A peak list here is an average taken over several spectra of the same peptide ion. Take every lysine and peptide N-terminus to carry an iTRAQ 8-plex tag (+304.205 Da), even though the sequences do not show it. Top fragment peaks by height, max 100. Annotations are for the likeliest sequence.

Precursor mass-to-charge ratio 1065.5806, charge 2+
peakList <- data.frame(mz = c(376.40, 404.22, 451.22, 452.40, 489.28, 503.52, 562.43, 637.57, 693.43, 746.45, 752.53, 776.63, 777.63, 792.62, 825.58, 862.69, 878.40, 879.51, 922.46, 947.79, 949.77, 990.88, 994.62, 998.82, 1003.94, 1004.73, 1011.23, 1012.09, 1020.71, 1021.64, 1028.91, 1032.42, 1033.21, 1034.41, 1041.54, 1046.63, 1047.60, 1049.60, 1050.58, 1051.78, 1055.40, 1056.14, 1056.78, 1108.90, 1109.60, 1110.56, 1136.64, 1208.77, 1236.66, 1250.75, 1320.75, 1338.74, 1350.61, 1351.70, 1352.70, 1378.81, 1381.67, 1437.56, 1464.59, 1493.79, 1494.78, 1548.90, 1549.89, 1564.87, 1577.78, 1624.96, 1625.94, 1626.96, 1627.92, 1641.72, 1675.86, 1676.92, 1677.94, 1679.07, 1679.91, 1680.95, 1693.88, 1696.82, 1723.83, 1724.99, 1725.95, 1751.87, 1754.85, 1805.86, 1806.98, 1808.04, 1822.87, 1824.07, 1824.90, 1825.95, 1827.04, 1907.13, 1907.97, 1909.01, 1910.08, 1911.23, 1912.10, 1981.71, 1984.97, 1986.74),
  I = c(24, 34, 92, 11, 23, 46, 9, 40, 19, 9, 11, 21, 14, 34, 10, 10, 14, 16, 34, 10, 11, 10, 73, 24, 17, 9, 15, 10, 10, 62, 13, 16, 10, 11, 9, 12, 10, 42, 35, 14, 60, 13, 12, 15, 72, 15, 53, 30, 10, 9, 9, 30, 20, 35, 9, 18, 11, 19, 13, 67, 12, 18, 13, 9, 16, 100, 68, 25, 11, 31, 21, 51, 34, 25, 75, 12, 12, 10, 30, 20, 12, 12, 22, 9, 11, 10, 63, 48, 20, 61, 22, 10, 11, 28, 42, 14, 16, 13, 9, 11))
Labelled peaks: 451.22 y1 +K | 637.57 y3 +AD | 752.53 y4 +D | 922.46 y6 +GL | 1021.64 y7 +V | 1136.64 y8 +D | 1338.74 y10 +SD | 1641.72 y13 +GFV | 1754.85 y14 +I | 376.40 b1 +A | 489.28 b2 +I | 693.43 b4 +GF | 792.62 b5 +V | 879.51 b6 +S | 994.62 b7 +D | 1109.60 b8 +D | 1208.77 b9 +V | 1378.81 b11 +GL | 1493.79 b12 +D | 1564.87 b13 +A | 1679.91 b14 +D | 1056.78 prec-H2O^2+ | 452.40 y1 isotope | 1110.56 b8 isotope | 1494.78 b12 isotope | 1680.95 b14 isotope
Proposed sequence: AIGFVSDDVGLDADK, probability 0.99
Modifications: only the fixed ones | Chemical formula: C80[13C]14H152N22[15N]2O31 | Theoretical neutral mass: 2129.1466 Da | Intensity explained: 37% | Source protein: S-adenosylmethionine synthase 1 (SAM1, P23686) | Residues the ladder does not order: G3-F4, G10-L11

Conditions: Organism: Arabidopsis thaliana. Fragmentation was done with CID. Fragment m/z values are accurate only to about 0.5.